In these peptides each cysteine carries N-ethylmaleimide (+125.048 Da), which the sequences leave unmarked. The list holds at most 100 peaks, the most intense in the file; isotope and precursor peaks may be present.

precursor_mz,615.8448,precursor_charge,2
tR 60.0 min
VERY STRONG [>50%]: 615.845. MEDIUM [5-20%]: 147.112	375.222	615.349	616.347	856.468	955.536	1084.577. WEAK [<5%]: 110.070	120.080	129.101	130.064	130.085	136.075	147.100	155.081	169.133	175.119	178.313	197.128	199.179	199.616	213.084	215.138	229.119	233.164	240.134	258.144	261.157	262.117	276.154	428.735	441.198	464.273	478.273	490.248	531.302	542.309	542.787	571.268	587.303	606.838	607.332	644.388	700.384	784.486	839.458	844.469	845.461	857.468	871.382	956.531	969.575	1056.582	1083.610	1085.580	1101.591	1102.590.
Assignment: FNIRLPDVEK
Conf.: 99%
Chemical formula: C56H91N15O16 | Calculated monoisotopic mass: 1229.6768 Da | Precursor mass error: -1.4 ppm | Protein match: RHTO0S06e05842g1_1 (FGENESH: predicted gene_3.416, A0A061AX20) | Protein positions: 78-87 | Precursor neutral mass: 1229.675 Da | Residues the ladder does not order: I3-R4
Fragment assignments:
120.080: F immonium
129.101: y_1-H2O
130.085: y_1-NH3
147.112: y_1
213.084: int PD
229.119: int VE
258.144: y_2-H2O
262.117: b_2
276.154: y_2
375.222: y_3
428.735: b_7++
441.198: int PDVE
478.273: b_8++
490.248: y_4
531.302: b_4
542.309: y_9++
542.787: b_9++
587.303: y_5
606.838: prec-H2O++
607.332: prec-NH3++
615.845: prec++
616.347: prec++ 13C
644.388: b_5
700.384: y_6
839.458: y_7-NH3
856.468: b_7
857.468: b_7 13C
955.536: b_8
956.531: b_8 13C
969.575: y_8
1056.582: a_9
1083.610: y_9
1084.577: b_9
1085.580: b_9 13C

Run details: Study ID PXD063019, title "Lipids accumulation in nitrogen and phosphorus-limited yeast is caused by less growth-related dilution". Species listed for the study: Yarrowia lipolytica and Rhodotorula toruloides. Sample conditions: strain: IFO0880; material: cells; method: label-free data-dependent acquisition, Orbitrap Fusion Lumos. Proteins were proteolysed with trypsin. MS/MS fragmentation: HCD.